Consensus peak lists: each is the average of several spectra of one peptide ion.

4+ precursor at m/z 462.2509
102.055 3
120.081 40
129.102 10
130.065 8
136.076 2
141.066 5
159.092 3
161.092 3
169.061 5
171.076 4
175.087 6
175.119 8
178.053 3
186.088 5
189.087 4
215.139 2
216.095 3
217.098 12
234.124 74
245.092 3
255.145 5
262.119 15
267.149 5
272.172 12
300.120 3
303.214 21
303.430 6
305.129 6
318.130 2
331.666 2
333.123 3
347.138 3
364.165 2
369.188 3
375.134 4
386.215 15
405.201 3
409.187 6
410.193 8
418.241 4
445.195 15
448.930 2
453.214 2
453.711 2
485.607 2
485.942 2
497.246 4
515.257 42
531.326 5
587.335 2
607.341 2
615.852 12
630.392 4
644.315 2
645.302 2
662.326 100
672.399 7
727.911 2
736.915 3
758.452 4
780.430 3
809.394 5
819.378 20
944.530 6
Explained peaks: 175.12 = y1 +R, 303.21 = y2 +K, 418.24 = y3 +D, 531.33 = y4 +L, 630.39 = y5 +V, 758.45 = y6 +Q, 944.53 = y7 +W, 587.34 = y9++ +TK, 615.85 = y10++ +G, 672.40 = y11++ +I, 736.92 = y12++ +E, 780.43 = y13++ +S, 186.09 = b2 +AN, 607.34 = y10-NH3++, 727.91 = y12-H2O++, 169.06 = b2-NH3, 102.06 = immonium E, 159.09 = immonium W
First choice: ANTSEIGTKWQVLDKR
ID confidence: 0.99
Mods: none
Molecular formula: C80H132N24O26
Theoretical neutral mass: 1844.9745 Da
Residues the ladder does not order: A1-N2, T8-K9

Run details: Organism of origin: Escherichia coli. Precursors were fragmented using HCD.